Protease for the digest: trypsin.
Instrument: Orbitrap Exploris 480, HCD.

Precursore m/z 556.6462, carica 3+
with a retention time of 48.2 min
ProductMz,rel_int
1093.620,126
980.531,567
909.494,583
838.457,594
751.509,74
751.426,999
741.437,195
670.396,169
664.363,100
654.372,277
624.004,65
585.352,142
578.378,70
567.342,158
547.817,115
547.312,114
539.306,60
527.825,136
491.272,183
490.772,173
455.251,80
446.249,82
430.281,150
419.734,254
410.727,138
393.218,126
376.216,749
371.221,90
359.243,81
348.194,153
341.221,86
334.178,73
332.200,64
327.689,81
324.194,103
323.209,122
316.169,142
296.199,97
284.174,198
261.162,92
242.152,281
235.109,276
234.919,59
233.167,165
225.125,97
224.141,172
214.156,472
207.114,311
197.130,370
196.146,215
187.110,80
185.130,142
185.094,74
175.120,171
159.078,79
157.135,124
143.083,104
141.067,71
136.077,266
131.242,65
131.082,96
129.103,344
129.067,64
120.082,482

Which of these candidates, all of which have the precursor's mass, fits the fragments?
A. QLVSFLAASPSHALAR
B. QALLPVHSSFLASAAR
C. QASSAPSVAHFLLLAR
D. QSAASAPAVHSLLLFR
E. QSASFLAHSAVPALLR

Best fit: A
Ion types: b and y; matched: 20 for A, 3 for B, 2 for C, 1 for D and 1 for E.

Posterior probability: 0.99
Assigned peaks: 175.12 y1 +R; 359.24 y3 +LA; 430.28 y4 +A; 567.34 y5 +H; 284.17 y5++; 654.37 y6 +S; 327.69 y6++; 751.43 y7 +P; 376.22 y7++; 838.46 y8 +S; 419.73 y8++; 909.49 y9 +A; 455.25 y9++; 980.53 y10 +A; 490.77 y10++; 1093.62 y11 +L; 547.31 y11++; 664.36 y13++ +SF; 242.15 b2 +QL; 341.22 b3 +V; 410.73 y8-H2O++; 446.25 y9-H2O++; 224.14 b2-H2O; 225.13 b2-NH3; 323.21 b3-H2O; 324.19 b3-NH3; 670.40 b6-H2O; 741.44 b7-H2O; 214.16 a2; 131.08 AS-CO internal; 141.07 AS-H2O internal; 143.08 AA internal; 157.14 LA-CO internal; 159.08 AS internal; 185.09 SP internal; 185.13 LA internal; 187.11 VS internal; 207.11 SF-CO internal; 233.17 FL-CO internal; 235.11 SF internal; 261.16 FL internal; 316.17 VSF-H2O internal; 332.20 FLA internal; 334.18 VSF internal; 348.19 SFL internal; 120.08 immonium F; 491.27 y10++ isotope; 547.82 y11++ isotope